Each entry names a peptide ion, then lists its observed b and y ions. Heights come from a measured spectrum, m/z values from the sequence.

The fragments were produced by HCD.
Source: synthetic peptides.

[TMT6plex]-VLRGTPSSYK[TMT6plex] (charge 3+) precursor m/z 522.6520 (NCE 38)
299.7155 31 b3++
328.2263 6 b4++
329.2386 24 b1
376.2757 100 y1
378.7501 16 b5++
405.7316 42 y5++
442.3227 20 b2
456.2554 3 y6++
470.7925 12 b7++
514.3085 12 b8++
539.3391 54 y2
562.8167 7 y8++
595.8402 10 b9++
619.3588 17 y9++
626.3711 75 y3
713.4031 67 y4
756.4929 5 b5
810.4559 57 y5
968.5250 12 y7
1027.6097 6 b8

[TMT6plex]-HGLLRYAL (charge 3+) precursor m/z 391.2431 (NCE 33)
132.1019 38 y1
184.1182 100 b1++
203.1390 5 y2
212.6289 22 b2++
269.1710 20 b3++
325.7130 5 b4++
367.2291 31 b1
403.7635 100 b5++
424.2506 80 b2
485.2952 35 b6++
520.8138 37 b7++
522.3035 47 y4
537.3347 55 b3
635.3875 95 y5
650.4187 7 b4
748.4716 16 y6
805.4930 13 y7

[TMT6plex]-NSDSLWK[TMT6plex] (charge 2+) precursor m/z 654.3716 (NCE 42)
344.2131 35 b1
376.2757 100 y1
431.2452 11 b2
546.2721 100 b3
562.3550 53 y2
633.3041 68 b4
675.4391 13 y3
746.3882 44 b5
762.4711 35 y4
877.4981 5 y5
932.4675 12 b6
964.5301 12 y6

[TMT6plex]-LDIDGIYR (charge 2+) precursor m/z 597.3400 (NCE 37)
175.1190 31 y1
338.1823 4 y2
343.2543 12 b1
458.2812 45 b2
508.2878 100 y4
571.3653 10 b3
623.3148 6 y5
686.3922 62 b4
736.3988 41 y6
743.4137 66 b5
851.4258 18 y7
856.4977 31 b6

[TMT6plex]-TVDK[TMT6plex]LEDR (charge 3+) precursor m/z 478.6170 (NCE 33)
175.1190 78 y1
290.1459 43 y2
331.2179 4 b1
430.2863 3 b2
445.2689 30 y5++
451.7892 19 b4++
508.3312 22 b5++
532.2725 3 y4
545.3132 27 b3
552.3165 9 y7++
572.8525 72 b6++
630.3660 100 b7++
1103.6259 3 y7

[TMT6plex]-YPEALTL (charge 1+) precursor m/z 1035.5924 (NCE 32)
233.1496 7 y2
393.2336 100 b1
490.2863 4 b2
619.3289 41 b3
643.3661 25 y6
690.3660 61 b4
803.4501 43 b5
904.4977 21 b6

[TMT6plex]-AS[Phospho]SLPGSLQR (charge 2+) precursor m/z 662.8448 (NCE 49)
175.1190 100 y1
301.2073 39 b1
303.1775 11 y2
329.1876 4 y6++
416.2616 8 y3
503.2936 5 y4
555.2377 3 b3
657.3679 29 y6
668.3218 3 b4
770.4519 4 y7
857.4839 5 y8

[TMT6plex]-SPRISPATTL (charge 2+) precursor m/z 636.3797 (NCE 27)
132.1019 4 y1
233.1496 33 y2
317.2022 20 b1
334.1973 5 y3
385.7397 8 b5++
469.7847 10 b7++
502.2871 13 y5
520.3085 35 b8++
570.8323 100 b9++
589.3192 5 y6
683.4402 4 b4
770.4722 7 b5
938.5621 8 b7
955.5571 13 y9
1039.6097 12 b8

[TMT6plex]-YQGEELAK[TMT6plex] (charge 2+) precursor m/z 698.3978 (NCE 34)
376.2757 74 y1
393.2336 100 b1
447.3128 61 y2
521.2921 66 b2
560.3969 56 y3
578.3136 12 b3
707.3562 42 b4
818.4821 13 y5
836.3987 59 b5
875.5035 56 y6
949.4828 38 b6
1003.5621 38 y7
1020.5200 30 b7

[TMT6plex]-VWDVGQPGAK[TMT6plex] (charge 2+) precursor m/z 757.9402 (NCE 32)
329.2386 41 b1
376.2757 17 y1
447.3128 5 y2
504.3343 4 y3
515.3179 12 b2
601.3871 100 y4
630.3448 66 b3
729.4133 22 b4
786.4671 40 y6
885.5355 33 y7
914.4933 49 b6
1000.5625 15 y8
1011.5461 1 b7
1068.5675 3 b8
1139.6046 6 b9
1186.6418 28 y9

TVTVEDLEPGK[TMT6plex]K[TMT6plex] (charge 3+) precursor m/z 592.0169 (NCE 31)
201.1234 36 b2
302.1711 12 b3
367.2704 1 y2++
376.2757 8 y1
401.2395 1 b4
444.3076 100 y4++
508.8289 25 y5++
530.2820 2 b5
565.3709 34 y6++
622.8843 45 y7++
687.4056 90 y8++
736.9399 30 y9++
787.4637 79 y10++
887.6078 9 y4

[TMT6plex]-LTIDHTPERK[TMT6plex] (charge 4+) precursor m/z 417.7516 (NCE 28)
266.6920 6 y2++
332.8644 47 y6+++
343.2543 10 b1
371.2068 10 y7+++
376.2757 19 y1
379.7397 93 y4++
405.2396 28 b5++
408.9015 8 y8+++
430.2636 100 y5++
431.5768 29 b9+++
444.3019 63 b2
455.7634 19 b6++
498.7930 73 y6++
504.2898 12 b7++
556.3065 60 y7++
557.3860 19 b3
612.8485 7 y8++
663.3724 4 y9++
672.4130 55 b4

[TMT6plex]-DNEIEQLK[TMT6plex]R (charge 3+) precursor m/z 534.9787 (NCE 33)
175.1190 39 y1
266.6920 4 y2++
323.2341 2 y3++
345.1971 20 b1
387.2634 95 y4++
451.7847 2 y5++
459.2401 12 b2
508.3267 78 y6++
532.3768 2 y2
572.8480 12 y7++
588.2827 100 b3
629.8694 63 y8++
701.3668 40 b4
714.9086 82 b8++
773.5195 4 y4
830.4093 55 b5
902.5621 4 y5
958.4679 11 b6
1071.5520 4 b7

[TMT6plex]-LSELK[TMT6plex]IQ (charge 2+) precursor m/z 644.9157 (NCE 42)
147.0764 11 y1
260.1605 7 y2
343.2543 85 b1
430.2863 30 b2
515.3391 84 b5++
559.3289 100 b3
571.8811 22 b6++
617.4184 32 y3
672.4130 56 b4
730.5024 25 y4
859.5450 7 y5
946.5771 32 y6